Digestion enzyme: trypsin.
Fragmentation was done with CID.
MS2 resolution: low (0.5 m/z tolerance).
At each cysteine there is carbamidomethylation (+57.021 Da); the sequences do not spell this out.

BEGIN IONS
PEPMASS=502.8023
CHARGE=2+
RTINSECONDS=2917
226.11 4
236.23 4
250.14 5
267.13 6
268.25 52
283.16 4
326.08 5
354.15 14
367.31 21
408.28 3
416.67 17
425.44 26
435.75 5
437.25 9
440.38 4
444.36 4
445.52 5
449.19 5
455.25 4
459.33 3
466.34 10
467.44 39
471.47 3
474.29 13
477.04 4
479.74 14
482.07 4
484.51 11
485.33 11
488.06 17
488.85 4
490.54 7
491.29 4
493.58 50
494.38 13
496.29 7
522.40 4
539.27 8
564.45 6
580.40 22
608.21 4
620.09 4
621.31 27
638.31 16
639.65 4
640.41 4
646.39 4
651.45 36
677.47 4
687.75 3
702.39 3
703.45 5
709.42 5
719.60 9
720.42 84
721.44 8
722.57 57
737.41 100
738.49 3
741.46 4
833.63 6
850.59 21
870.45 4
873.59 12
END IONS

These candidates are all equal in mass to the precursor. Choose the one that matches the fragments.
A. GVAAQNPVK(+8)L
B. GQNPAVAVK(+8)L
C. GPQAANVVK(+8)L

C
Matched b and y ions per candidate: 8 for A, 8 for B and 17 for C.

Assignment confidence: 99%
Identified fragments: y2 (268.25), y3 (367.31), y4 (466.34), y5 (580.40), y6 (651.45), y7 (722.57), y8 (850.59), y9++ (474.29), b3 (283.16), b4 (354.15), b6 (539.27), b7 (638.31), b8 (737.41), b9 (873.59), b9++ (437.25), b5-NH3 (408.28), b7-NH3 (621.31), b8-NH3 (720.42), a8 (709.42), precursor-H2O++ (493.58), b8-NH3 M+1 (721.44), b8 M+1 (738.49)